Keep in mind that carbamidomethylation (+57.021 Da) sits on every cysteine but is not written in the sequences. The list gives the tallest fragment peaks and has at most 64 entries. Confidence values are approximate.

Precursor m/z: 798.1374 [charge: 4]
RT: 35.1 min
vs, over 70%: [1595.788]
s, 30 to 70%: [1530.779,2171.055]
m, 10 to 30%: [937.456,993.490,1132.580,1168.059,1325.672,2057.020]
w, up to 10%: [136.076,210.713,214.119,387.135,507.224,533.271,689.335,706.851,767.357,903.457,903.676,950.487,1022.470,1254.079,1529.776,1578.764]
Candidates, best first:
1. VNSEAALGNYNASSGSHPSTLGTATLHETFR [0.90]
Precursor error: +2.6 ppm
Species: Chlamydomonas reinhardtii
Observed mass: 3188.520 Da
Annotated peaks: 689.34: y5+ | 903.46: y7+ | 1132.58: y10+ | 1530.78: y14+ | 993.49: y19++ | 2057.02: y20+ | 2171.06: y21+ | 214.12: b2+ | 136.08: immonium Y

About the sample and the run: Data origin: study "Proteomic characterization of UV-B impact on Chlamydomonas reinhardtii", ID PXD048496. The specimen is from Chlamydomonas reinhardtii. The study examines how UV-B exposure changes the proteome of the green alga Chlamydomonas reinhardtii, with attention to photoprotection and light-harvesting complex proteins. Cells were exposed to UV-B or kept under a UV-B-blocking filter, both under dim white light, for 16 h, in three biological replicates each. The digest was prepared with trypsin. Measured on Q Exactive HF.